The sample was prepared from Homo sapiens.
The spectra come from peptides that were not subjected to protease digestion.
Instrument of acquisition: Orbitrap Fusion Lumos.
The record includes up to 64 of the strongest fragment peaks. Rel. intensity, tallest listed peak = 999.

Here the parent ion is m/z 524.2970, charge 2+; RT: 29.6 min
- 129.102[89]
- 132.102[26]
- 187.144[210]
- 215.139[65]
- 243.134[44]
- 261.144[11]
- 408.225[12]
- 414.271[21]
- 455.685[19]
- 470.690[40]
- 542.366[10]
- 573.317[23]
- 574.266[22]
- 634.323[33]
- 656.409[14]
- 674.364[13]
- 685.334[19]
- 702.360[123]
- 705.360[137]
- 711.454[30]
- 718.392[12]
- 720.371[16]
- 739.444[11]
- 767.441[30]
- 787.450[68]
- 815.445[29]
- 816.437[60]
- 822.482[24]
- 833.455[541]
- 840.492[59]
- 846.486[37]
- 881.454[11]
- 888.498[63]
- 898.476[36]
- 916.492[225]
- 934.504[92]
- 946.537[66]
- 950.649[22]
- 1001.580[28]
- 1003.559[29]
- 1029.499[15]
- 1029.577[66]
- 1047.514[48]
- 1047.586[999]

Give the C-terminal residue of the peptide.
Leucine or isoleucine [L/I].

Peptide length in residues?
Peptide length = 9 residues.

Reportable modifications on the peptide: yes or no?
None to report.

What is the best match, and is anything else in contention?
1) TLKAKNMEI	firm, 99%

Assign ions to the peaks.
132.102 = y1, 187.144 = a2, 215.139 = b2, 243.134 = y2-H2O, 261.144 = y2, 408.225 = y7-H2O^2, 414.271 = b4, 542.366 = b5, 634.323 = y5, 656.409 = b6, 705.360 = y6, 787.450 = b7, 815.445 = y7-H2O, 833.455 = y7, 888.498 = a8, 898.476 = b8-H2O, 916.492 = b8, 946.537 = y8, 1047.586 = parent

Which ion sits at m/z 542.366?
The peak at m/z 542.366 is the ion b5, which here means the first 5 residues (TLKAK), charge 1+.

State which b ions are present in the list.
b2, b4, b5, b6, b7 and b8.

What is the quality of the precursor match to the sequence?
The expected m/z is 524.2970, making the error 0.0 ppm.

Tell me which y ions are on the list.
y1, y2, y5, y6, y7 and y8.